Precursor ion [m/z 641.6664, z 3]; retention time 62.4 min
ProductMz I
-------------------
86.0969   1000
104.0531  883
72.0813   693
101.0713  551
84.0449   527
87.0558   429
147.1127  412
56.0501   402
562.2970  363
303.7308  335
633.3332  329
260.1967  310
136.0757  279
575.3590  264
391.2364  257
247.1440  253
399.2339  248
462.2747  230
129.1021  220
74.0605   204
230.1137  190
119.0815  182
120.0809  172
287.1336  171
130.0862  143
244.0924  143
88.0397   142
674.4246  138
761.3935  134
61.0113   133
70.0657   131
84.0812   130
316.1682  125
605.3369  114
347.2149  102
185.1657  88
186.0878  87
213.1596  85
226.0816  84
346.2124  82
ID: RLEYAQNMDQVLAMLK, 0.99
PTMs: none
Calculated mass: 1921.9754 Da
Bonds covered: 10 of 15
Fragment ions: 72.0813: immonium V | 74.0605: y1(2+) | 84.0449: immonium E-18 | 84.0812: immonium K-17 | 86.0969: immonium L/I | 87.0558: immonium N | 88.0397: immonium D | 101.0713: immonium Q | 104.0531: immonium M | 129.1021: y1-18 | 130.0862: y1-17 | 136.0757: immonium Y | 147.1127: y1 | 185.1657: int VL-28 | 213.1596: int VL | 244.0924: int DQ | 260.1967: y2 | 316.1682: int LAM | 391.2364: y3 | 399.2339: b3 | 462.2747: y4 | 562.2970: b4 | 575.3590: y5 | 605.3369: a5 | 633.3332: b5 | 674.4246: y6 | 761.3935: b6

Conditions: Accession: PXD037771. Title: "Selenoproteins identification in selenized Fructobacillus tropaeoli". This sample is of Fructobacillus tropaeoli origin. Proteolysis was carried out with trypsin. For these measurements the instrument was Q Exactive HF and fragmentation was done by HCD.